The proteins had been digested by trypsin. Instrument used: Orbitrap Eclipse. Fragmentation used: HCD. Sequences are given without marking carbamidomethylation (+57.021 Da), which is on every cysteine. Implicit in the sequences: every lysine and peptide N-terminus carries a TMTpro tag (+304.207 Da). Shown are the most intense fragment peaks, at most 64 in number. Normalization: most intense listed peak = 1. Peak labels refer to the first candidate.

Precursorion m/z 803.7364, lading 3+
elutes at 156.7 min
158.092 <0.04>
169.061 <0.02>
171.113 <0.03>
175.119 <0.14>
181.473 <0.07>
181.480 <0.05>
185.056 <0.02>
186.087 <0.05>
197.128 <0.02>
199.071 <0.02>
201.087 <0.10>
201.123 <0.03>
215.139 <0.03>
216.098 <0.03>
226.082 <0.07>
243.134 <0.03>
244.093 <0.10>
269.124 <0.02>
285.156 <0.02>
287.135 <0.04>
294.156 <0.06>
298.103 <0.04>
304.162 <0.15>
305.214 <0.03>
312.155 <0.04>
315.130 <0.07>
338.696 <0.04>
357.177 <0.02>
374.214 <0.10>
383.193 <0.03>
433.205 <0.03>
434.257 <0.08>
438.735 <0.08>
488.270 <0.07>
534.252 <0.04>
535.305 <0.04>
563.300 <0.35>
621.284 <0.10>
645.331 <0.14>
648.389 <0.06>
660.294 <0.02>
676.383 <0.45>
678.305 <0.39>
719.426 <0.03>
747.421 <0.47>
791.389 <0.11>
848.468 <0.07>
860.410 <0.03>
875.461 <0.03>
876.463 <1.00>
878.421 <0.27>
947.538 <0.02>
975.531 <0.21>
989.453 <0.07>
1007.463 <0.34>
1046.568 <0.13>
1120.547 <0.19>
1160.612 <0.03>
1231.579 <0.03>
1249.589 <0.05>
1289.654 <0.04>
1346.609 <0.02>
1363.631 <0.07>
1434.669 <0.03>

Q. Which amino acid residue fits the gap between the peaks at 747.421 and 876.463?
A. The gap amounts to 129.042; the matching residue is glutamate (E) at residue mass 129.043.

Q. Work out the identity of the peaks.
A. 158.092 y1-NH3, 171.113 int(VA), 175.119 y1, 186.087 int(AN), 201.087 int(AE), 201.123 int(SL), 215.139 int(EI-CO), 216.098 int(NE-CO), 226.082 int(NE-H2O), 243.134 int(EI), 244.093 int(NE), 285.156 int(VAN), 287.135 y2-NH3, 304.162 y2, 305.214 cleaved tag, 315.130 int(ANE), 357.177 int(NEI), 433.205 y3, 434.257 b1, 534.252 y4, 535.305 a2, 563.300 b2, 621.284 y5, 648.389 a3, 660.294 y6-H2O, 676.383 b3, 678.305 y6, 719.426 a4, 747.421 b4, 791.389 y7, 848.468 a5, 860.410 y8-H2O, 876.463 b5, 878.421 y8, 947.538 a6, 975.531 b6, 989.453 y9-H2O, 1007.463 y9, 1046.568 b7, 1120.547 y10, 1160.612 b8, 1231.579 y11-H2O, 1249.589 y11, 1289.654 b9, 1346.609 y12-NH3, 1363.631 y12, 1434.669 y13

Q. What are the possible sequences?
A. EEIAEVANEIESLGSTEER - very strong